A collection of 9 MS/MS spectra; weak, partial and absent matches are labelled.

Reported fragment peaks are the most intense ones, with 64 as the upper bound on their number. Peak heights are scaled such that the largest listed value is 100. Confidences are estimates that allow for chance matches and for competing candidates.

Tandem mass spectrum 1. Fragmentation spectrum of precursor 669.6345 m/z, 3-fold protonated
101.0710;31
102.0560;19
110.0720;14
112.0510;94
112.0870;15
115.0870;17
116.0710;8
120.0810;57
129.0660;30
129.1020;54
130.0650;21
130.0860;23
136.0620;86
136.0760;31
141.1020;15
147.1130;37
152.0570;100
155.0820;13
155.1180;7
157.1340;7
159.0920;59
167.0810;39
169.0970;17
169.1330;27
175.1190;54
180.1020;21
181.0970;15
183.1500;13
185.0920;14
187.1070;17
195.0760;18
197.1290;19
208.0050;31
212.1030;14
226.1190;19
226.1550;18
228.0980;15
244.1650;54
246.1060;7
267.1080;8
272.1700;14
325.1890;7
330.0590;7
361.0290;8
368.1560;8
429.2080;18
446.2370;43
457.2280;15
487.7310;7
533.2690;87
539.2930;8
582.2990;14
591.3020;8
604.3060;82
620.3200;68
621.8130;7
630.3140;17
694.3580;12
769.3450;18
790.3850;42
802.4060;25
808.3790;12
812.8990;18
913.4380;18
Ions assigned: y1 +R at 175.1190 | y4 +PSS at 446.2370 | y5 +S at 533.2690 | y6 +A at 604.3060 | y7 +W at 790.3850 | y15^2 at 812.8990 | b2 +AG at 129.0660 | y4-NH3 at 429.2080 | a2 at 101.0710 | imm. R-NH3 at 112.0870 | imm. W at 159.0920
Peptide candidates:
#1 AGSS[+79.9663]PARPNGNQWASPSSR (0.70)
#2 AGS[+79.9663]SPARPNGNQWASPSSR (0.20)

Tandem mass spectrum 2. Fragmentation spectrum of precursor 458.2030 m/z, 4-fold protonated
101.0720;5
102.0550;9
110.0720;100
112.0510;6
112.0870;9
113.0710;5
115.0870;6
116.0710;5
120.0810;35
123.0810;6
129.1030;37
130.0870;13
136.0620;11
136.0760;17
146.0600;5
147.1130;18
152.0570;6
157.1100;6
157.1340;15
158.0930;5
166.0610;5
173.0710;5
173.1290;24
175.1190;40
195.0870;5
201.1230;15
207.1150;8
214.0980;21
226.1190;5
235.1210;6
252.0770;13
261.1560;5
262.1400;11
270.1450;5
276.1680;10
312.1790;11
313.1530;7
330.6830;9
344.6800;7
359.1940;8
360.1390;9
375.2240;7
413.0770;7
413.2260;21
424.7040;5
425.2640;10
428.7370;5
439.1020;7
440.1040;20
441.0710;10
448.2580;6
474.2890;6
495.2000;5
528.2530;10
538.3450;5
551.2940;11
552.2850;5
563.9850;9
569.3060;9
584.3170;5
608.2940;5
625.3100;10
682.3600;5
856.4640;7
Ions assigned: y1 +R at 175.1190 | y2 +T at 276.1680 | y3 +H at 413.2260 | y3^2 at 207.1150 | y4 +D at 528.2530 | y5 +P at 625.3100 | y5^2 at 313.1530 | b5 at 569.3060 | y1-H2O at 157.1100 | y1-NH3 at 158.0930 | b5-H2O at 551.2940 | b5-NH3 at 552.2850 | b6-H2O^2 at 344.6800 | imm. H at 110.0720 | imm. R-NH3 at 112.0870
Peptide candidates:
#1 RPLSDHS[+79.9663]STGSPDHTR (0.20)
#2 RPLS[+79.9663]DHSSTGSPDHTR (0.20)
#3 RPLSDHSSTGS[+79.9663]PDHTR (0.20)
#4 RPLSDHSS[+79.9663]TGSPDHTR (0.20)

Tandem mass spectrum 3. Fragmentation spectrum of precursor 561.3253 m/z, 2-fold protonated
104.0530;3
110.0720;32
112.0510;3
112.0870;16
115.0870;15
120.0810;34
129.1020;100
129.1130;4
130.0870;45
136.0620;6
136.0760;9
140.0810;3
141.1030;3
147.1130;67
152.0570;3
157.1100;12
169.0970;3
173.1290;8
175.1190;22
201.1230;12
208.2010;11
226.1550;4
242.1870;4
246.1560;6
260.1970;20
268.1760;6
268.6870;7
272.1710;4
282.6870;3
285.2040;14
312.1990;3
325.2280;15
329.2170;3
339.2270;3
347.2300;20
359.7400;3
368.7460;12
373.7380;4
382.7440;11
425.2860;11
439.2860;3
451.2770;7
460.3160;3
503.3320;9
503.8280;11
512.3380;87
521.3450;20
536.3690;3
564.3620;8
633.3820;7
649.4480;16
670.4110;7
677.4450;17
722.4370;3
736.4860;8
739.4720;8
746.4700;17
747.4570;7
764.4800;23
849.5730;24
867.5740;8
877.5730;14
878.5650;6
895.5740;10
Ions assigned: y1 +K at 147.1130 | y2 +L at 260.1970 | y3 +S at 347.2300 | y4 +L at 460.3160 | b2 +RK at 285.2040 | y1-H2O at 129.1020 | y1-NH3 at 130.0870 | y2-H2O at 242.1870 | y3-H2O at 329.2170 | y7-H3PO4 at 739.4720 | y8-H3PO4 at 867.5740 | b2-NH3 at 268.1760 | b4-H3PO4 at 451.2770 | b5-H3PO4 at 564.3620 | b5-H3PO4^2 at 282.6870 | b6-H3PO4 at 677.4450 | b6-H3PO4^2 at 339.2270 | b7-H3PO4 at 764.4800 | b7-H3PO4^2 at 382.7440 | b8-H3PO4^2 at 439.2860 | a1 at 129.1130 | parent-H3PO4^2 at 512.3380 | LS-CO internal at 173.1290 | LS internal at 201.1230 | KP internal at 226.1550 | imm. R-NH3 at 112.0870
Peptide candidates:
#1 RKPS[+79.9663]LLSLK (0.99)

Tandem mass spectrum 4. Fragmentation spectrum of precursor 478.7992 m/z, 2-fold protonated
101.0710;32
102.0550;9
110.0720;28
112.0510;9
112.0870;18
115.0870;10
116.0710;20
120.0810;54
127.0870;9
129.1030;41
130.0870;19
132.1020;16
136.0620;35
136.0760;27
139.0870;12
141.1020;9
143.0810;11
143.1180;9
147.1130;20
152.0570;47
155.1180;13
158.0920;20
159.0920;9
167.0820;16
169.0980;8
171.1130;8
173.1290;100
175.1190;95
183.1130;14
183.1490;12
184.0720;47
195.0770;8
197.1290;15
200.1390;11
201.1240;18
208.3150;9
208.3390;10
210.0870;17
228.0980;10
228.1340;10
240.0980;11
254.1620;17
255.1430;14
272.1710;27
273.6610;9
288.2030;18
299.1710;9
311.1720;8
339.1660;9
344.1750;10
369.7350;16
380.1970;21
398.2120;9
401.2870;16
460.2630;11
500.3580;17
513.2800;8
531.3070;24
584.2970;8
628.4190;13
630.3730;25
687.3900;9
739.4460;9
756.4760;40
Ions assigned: y1 +R at 175.1190 | y2 +L at 288.2030 | y3 +L at 401.2870 | y4 +V at 500.3580 | y5 +Q at 628.4190 | y6 +Q at 756.4760 | b2 +TV at 201.1240 | y1-NH3 at 158.0920 | y6-NH3 at 739.4460 | b2-H2O at 183.1130 | b3-H2O at 311.1720 | a2 at 173.1290 | imm. Q at 101.0710 | imm. R-NH3 at 112.0870
Peptide candidates:
#1 TVQQVLLR (0.99)

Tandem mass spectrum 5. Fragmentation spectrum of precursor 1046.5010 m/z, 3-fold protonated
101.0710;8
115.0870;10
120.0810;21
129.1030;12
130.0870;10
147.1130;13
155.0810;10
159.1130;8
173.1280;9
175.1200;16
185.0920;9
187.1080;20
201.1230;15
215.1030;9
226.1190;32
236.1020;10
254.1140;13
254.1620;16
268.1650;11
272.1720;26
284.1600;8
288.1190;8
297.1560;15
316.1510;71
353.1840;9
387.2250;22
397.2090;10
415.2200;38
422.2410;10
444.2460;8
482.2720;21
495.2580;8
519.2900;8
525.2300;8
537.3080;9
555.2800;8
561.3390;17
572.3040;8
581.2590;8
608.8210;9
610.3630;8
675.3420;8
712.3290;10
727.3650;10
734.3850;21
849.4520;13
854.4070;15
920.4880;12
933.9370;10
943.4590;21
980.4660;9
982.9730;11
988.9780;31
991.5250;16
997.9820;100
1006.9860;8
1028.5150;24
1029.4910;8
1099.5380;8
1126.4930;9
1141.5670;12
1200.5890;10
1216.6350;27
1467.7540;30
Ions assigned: y1 +K at 147.1130 | y3^2 +GI at 159.1130 | y5 +PF at 561.3390 | y8 +SNS at 849.4520 | y9 +A at 920.4880 | y10 +A at 991.5250 | y12 +PQ at 1216.6350 | y12^2 at 608.8210 | y19^2 at 1006.9860 | b2 +SV at 187.1080 | y1-H2O at 129.1030 | y1-NH3 at 130.0870 | y18-H2O^2 at 933.9370 | y19-H2O^2 at 997.9820 | APQ internal at 297.1560 | PPATQ internal at 495.2580 | imm. Q at 101.0710 | imm. F at 120.0810
Peptide candidates:
#1 SVDSTAPTPPATQPSS[+79.9663]VFAPQAASNSPFGIK (0.25)
#2 SVDSTAPT[+79.9663]PPATQPSSVFAPQAASNSPFGIK (0.20)
#3 SVDSTAPTPPATQPS[+79.9663]SVFAPQAASNSPFGIK (0.15)
#4 SVDS[+79.9663]TAPTPPATQPSSVFAPQAASNSPFGIK (0.10)

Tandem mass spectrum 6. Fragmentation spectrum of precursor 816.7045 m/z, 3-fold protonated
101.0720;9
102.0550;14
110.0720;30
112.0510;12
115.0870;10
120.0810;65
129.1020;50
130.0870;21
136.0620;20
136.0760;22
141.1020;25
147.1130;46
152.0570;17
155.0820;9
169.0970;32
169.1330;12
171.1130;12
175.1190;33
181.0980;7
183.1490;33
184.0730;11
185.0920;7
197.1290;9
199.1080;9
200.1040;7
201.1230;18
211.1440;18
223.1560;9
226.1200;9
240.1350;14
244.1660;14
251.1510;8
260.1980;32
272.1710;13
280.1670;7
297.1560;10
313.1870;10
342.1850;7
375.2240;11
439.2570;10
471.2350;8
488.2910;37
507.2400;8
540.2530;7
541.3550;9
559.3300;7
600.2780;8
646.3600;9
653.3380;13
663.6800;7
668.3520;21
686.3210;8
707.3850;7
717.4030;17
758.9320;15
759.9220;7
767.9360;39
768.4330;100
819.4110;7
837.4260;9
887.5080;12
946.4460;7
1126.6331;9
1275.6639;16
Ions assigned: y1 +K at 147.1130 | y2 +L at 260.1980 | y4 +PM at 488.2910 | y5 +A at 559.3300 | y5^2 at 280.1670 | y6 +S at 646.3600 | y7 +A at 717.4030 | y9 +GL at 887.5080 | y12 +PAA at 1126.6331 | b2 +HI at 251.1510 | y1-H2O at 129.1020 | y1-NH3 at 130.0870 | a2 at 223.1560 | AAG internal at 200.1040 | PAA internal at 240.1350 | PAAG internal at 297.1560 | AAGL internal at 313.1870 | PML internal at 342.1850 | imm. H at 110.0720 | imm. F at 120.0810 | imm. Y at 136.0760
Peptide candidates:
#1 HIM[+15.9949]SGSYDSFT[+79.9663]PAAGLASAPMLK (0.25)
#2 HIM[+15.9949]SGSYDS[+79.9663]FTPAAGLASAPMLK (0.20)
#3 HIM[+15.9949]S[+79.9663]GSYDSFTPAAGLASAPMLK (0.15)
#4 HIM[+15.9949]SGS[+79.9663]YDSFTPAAGLASAPMLK (0.15)

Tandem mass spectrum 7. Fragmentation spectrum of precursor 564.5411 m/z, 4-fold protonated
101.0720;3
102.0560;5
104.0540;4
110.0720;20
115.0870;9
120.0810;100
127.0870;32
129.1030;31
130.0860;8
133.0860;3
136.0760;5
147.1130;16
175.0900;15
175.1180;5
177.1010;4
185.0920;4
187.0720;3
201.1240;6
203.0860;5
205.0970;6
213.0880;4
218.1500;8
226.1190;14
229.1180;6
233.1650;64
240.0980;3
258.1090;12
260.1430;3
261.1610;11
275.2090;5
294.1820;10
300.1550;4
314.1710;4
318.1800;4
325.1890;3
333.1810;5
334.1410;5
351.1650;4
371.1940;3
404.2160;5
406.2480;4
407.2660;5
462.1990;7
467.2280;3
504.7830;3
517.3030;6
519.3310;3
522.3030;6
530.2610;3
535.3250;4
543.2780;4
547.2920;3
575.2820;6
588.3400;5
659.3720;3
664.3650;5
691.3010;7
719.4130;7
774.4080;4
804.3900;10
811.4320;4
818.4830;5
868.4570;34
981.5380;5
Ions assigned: y1 +K at 147.1130 | y2 +K at 275.2090 | y3 +M at 406.2480 | y4 +I at 519.3310 | y6 +AE at 719.4130 | y7 +V at 818.4830 | y9^2 +PQ at 522.3030 | b2 +AM at 203.0860 | b15^2 at 804.3900 | y1-H2O at 129.1030 | y1-NH3 at 130.0860 | a2 at 175.0900 | imm. Q at 101.0720 | imm. E at 102.0560 | imm. M at 104.0540 | imm. H at 110.0720
Peptide candidates:
#1 AMLEHSLVESDPQVAEIMKK (0.90)

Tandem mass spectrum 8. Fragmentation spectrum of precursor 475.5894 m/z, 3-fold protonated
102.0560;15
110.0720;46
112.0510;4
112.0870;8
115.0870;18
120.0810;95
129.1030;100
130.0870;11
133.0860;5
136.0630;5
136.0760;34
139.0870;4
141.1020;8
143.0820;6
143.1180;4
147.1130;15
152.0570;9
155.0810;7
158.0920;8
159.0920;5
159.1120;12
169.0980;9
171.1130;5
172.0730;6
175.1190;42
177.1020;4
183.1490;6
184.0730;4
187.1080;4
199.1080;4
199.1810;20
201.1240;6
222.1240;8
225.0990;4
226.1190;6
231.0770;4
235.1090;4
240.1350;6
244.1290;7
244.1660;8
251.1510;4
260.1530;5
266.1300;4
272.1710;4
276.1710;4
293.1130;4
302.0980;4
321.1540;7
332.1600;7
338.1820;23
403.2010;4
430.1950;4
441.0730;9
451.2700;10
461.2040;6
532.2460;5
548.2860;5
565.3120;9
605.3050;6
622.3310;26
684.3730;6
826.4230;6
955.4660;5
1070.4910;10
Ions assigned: y1 +R at 175.1190 | y2 +Y at 338.1820 | y3 +L at 451.2700 | y4 +N at 565.3120 | y5 +G at 622.3310 | y7 +GF at 826.4230 | y8 +E at 955.4660 | y9 +D at 1070.4910 | y1-NH3 at 158.0920 | y2-NH3 at 321.1540 | y4-NH3 at 548.2860 | y5-NH3 at 605.3050 | a2 at 199.1810 | GN internal at 172.0730 | KD internal at 244.1290 | DEG internal at 302.0980 | KDEG internal at 430.1950 | imm. E at 102.0560 | imm. R-NH3 at 112.0870 | imm. F at 120.0810 | imm. Y at 136.0760
Peptide candidates:
#1 IIKDEGFGNLYR (0.99)

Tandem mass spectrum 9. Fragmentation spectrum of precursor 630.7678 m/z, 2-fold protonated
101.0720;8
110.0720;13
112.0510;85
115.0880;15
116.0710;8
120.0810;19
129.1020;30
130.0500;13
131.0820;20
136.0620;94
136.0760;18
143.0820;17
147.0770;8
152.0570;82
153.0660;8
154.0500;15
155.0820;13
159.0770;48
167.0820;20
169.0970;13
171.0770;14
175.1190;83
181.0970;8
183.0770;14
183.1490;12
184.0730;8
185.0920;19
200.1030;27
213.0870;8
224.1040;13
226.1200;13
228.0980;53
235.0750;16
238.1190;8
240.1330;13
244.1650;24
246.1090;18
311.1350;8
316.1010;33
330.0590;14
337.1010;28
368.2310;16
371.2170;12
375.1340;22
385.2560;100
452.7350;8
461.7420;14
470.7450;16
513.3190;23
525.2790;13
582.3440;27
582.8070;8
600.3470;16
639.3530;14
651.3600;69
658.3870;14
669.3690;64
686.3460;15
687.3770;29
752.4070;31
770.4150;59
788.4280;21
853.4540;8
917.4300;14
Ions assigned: y1 +R at 175.1190 | y3 +PL at 385.2560 | y4 +Q at 513.3190 | y5 +S at 600.3470 | b2 +TG at 159.0770 | b3 +S at 246.1090 | y3-NH3 at 368.2310 | y6-H3PO4 at 669.3690 | y7-H3PO4 at 770.4150 | b3-H2O at 228.0980 | b4-H2O at 375.1340 | a2 at 131.0820 | imm. Q at 101.0720
Peptide candidates:
#1 TGSM[+15.9949]TS[+79.9663]SQPLR (0.60)
#2 TGSM[+15.9949]T[+79.9663]SSQPLR (0.15)
#3 TGS[+79.9663]M[+15.9949]TSSQPLR (0.10)
#4 TGSM[+15.9949]TSS[+79.9663]QPLR (0.05)

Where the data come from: The origin of the sample is Neurospora crassa. The study asks how Neurospora crassa changes protein phosphorylation in the first minutes after sensing plant cell wall-related sugars. Sucrose-grown wild-type mycelium was starved briefly, then shifted for 2 min to D-galacturonic acid plus L-rhamnose, D-glucose, D-xylose, cellobiose or glucomannodextrins, or kept for 1 h without carbon, with 4 biological replicates. Global proteome and IMAC-enriched phosphoproteome were measured label-free. Proteolysis: trypsin. The mass spectrometer was Q Exactive.